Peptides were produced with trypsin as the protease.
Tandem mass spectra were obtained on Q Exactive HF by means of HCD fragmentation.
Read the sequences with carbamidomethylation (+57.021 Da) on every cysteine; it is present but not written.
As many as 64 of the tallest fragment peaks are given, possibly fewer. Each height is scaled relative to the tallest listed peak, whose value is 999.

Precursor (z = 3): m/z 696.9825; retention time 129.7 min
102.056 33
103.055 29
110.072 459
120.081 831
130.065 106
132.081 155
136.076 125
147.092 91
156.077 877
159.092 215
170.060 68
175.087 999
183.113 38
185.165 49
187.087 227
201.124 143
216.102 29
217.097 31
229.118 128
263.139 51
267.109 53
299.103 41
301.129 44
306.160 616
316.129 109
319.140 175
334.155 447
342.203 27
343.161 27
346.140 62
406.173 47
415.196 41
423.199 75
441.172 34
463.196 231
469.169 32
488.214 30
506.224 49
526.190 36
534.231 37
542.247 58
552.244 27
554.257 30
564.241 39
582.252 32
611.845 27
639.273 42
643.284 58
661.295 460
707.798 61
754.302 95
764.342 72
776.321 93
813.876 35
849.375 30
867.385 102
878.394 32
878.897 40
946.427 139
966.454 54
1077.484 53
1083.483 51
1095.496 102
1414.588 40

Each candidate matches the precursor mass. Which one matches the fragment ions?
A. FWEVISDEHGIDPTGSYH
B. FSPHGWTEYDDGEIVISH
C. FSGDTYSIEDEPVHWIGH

A; FWEVISDEHGIDPTGSYH. Matched b and y ions by option: 16 for A, 2 for B and 1 for C.

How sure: 0.98
Assignments: 156.077 -> y1; 319.140 -> y2; 406.173 -> y3; 564.241 -> y5; 661.295 -> y6; 776.321 -> y7; 946.427 -> y9; 1083.483 -> y10; 542.247 -> y10(2+); 1414.588 -> y13; 707.798 -> y13(2+); 764.342 -> y14(2+); 878.394 -> y16(2+); 334.155 -> b2; 463.196 -> b3; 813.876 -> b14(2+); 301.129 -> y2-H2O; 643.284 -> y6-H2O; 306.160 -> a2; 183.113 -> internal IS-H2O; 201.124 -> internal IS; 229.118 -> internal EV; 267.109 -> internal EH; 316.129 -> internal WE; 342.203 -> internal EVI; 343.161 -> internal PTGS; 415.196 -> internal WEV; 423.199 -> internal HGID; 469.169 -> internal SDEH; 506.224 -> internal PTGSY; 102.056 -> immonium E; 110.072 -> immonium H; 120.081 -> immonium F; 136.076 -> immonium Y; 159.092 -> immonium W; 878.897 -> y16(2+) iso1